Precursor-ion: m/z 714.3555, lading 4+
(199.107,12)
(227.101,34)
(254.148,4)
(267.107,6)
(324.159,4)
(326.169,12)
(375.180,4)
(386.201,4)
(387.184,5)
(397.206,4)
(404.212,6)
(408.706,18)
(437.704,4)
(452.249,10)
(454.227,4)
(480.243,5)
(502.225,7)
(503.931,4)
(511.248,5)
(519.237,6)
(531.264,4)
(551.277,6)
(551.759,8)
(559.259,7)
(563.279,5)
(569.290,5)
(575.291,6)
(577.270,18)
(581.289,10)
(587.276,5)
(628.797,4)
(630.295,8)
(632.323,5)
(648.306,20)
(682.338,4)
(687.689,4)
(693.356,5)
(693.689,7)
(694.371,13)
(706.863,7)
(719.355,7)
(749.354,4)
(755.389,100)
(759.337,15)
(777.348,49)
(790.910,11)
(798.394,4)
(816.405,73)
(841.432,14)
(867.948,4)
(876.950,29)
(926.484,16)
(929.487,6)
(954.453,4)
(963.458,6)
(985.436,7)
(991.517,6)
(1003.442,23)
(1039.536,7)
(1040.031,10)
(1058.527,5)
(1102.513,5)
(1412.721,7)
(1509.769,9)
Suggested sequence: EHGPGVAEPEVATAPPEKEIPSLDQEK (confidence 0.99)
Formula: C124H196N32O45
Bond coverage: 18 of 26
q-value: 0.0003
Source protein: Latent-transforming growth factor beta-binding protein 1 (LTBP1, Q14766)
Position in protein: 789-815
Peak assignments: y13^2 at 755.39, y7 at 816.41, b8 at 777.35, int(EP) at 227.10, y16^2 at 876.95, b10 at 1003.44, b7 at 648.31, b6 at 577.27, y7^2 at 408.71, y17^2 at 926.48, b8-18 at 759.34, y15^2 at 841.43, int(PPEKEI) at 694.37, int(PEV) at 326.17, int(EP-28) at 199.11, y14^2 at 790.91, y19^2 iso1 at 1040.03, int(PPEKE) at 581.29, int(PPEK) at 452.25, y13 at 1509.77, b11^2 at 551.76, b7-18 at 630.30, b10^2 at 502.23, y12^2 at 706.86, y19^3 iso1 at 693.69, y12 at 1412.72, b10-18 at 985.44, y19^2 at 1039.54, y6 at 719.36, b6-18 at 559.26, b19^2 at 963.46, y4 at 519.24, b2 at 267.11, y3 at 404.21, int(PGVAEP) at 551.28, y8 at 929.49, y9 at 1058.53, int(PEVATA) at 569.29, b12^2 at 587.28, b11 at 1102.51, y19^3 at 693.36, y3-17 at 387.18, y5 at 632.32, int(PGV) at 254.15, int(PGVAE) at 454.23, y7-18 at 798.39, b9^2 at 437.70, y16-18^2 at 867.95, b19-18^2 at 954.45, b13-18^2 at 628.80, y3-18 at 386.20, a8 at 749.35, int(VAEP) at 397.21, y13^3 at 503.93

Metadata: The origin of the sample is Homo sapiens. The sample: strain: HEK293T; material: recombinant protein purified from conditioned medium; genotype: wild type; protein: LTBP1. The protease here was trypsin. Instrument: Q Exactive, HCD.